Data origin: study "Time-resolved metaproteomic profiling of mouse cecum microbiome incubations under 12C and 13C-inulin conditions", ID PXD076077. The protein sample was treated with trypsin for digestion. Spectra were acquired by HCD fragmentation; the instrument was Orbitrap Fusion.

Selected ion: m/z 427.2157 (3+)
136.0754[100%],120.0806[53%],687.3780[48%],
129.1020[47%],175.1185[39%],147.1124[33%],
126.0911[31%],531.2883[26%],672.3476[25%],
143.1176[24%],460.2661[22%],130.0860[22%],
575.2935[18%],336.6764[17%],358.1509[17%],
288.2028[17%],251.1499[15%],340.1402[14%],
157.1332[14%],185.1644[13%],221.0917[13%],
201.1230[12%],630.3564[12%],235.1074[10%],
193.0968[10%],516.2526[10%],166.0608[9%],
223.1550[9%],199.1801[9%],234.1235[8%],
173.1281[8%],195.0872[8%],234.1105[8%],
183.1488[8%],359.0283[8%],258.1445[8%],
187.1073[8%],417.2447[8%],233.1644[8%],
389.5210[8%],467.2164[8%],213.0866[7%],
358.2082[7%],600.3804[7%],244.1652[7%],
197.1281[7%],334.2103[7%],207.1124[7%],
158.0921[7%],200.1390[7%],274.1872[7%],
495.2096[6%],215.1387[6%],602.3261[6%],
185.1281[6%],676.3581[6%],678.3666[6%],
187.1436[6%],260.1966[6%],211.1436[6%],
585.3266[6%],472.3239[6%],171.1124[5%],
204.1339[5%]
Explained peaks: 175.1185 (y1+), 274.1872 (y2+), 460.2661 (y3+), 575.2935 (y4+), 672.3476 (y5+), 336.6764 (y5++), 389.5210 (y9+++), 251.1499 (b2+), 158.0921 (y1-NH3+), 223.1550 (a2+), 358.1509 (int. HGY), 495.2096 (int. HGYH), 136.0754 (imm(Y))
Proposed sequence: LHGYHPDWVR (99%)
Mods: none
Molecular formula: C60H82N18O14
Calculated mass: 1278.6258 Da
Precursor error: -0.4 ppm
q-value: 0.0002
Observed mass: 1278.625 Da
Stretches of unproven order: G3-H5